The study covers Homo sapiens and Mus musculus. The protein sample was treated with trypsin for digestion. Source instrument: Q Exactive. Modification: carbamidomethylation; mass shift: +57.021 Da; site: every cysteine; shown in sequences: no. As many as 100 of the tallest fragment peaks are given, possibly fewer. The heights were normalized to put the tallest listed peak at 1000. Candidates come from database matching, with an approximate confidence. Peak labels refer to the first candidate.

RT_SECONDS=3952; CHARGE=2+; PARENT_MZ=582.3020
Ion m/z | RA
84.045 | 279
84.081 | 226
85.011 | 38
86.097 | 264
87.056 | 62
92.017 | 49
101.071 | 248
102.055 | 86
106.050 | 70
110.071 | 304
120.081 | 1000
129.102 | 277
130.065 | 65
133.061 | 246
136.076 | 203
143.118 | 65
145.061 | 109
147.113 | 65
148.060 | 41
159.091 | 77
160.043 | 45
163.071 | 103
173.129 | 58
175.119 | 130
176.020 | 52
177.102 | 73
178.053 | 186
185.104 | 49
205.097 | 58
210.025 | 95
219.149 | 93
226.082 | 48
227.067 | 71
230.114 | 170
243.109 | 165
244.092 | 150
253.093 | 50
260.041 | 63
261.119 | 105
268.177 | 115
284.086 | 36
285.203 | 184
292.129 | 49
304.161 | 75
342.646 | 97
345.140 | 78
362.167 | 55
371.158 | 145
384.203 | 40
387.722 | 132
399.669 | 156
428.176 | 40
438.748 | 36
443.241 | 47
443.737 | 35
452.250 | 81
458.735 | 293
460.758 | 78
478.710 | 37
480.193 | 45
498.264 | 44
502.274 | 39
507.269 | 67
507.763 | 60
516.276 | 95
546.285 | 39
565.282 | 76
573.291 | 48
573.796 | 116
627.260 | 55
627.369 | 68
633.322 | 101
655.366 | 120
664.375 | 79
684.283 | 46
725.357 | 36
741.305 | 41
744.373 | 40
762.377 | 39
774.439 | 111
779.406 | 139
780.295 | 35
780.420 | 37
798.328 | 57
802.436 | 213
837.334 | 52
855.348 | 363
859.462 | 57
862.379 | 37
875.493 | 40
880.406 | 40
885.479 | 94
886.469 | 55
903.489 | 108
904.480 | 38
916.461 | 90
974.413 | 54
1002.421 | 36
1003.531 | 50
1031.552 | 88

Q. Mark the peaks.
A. 133.061 y1; 261.119 y2; 362.167 y3; 285.203 b2; 655.366 b5; 802.436 b6; 903.489 b7; 452.250 b7^2+; 1031.552 b8; 516.276 b8^2+; 243.109 y2-18; 244.092 y2-17; 345.140 y3-17; 862.379 y7-17; 268.177 b2-17; 885.479 b7-18; 886.469 b7-17; 443.241 b7-18^2+; 443.737 b7-17^2+; 507.269 b8-18^2+; 507.763 b8-17^2+; 627.369 a5; 774.439 a6; 875.493 a7; 573.291 prec-18^2+; 573.796 prec-17^2+; 84.045 immonium Q-17; 84.081 immonium K-17; 87.056 immonium N; 101.071 immonium Q; 120.081 immonium F; 159.091 immonium W

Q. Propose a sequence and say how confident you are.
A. KRPSWFTQN
Chance of being right: 99%
Other contenders: -

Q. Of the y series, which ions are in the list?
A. y1, y2 and y3.

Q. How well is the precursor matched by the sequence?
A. Referenced to the computed m/z of 582.3014, the error is +0.9 ppm.

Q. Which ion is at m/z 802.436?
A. The peak at m/z 802.436 comes from b6, that is, the first 6 residues (KRPSWF), charge 1+.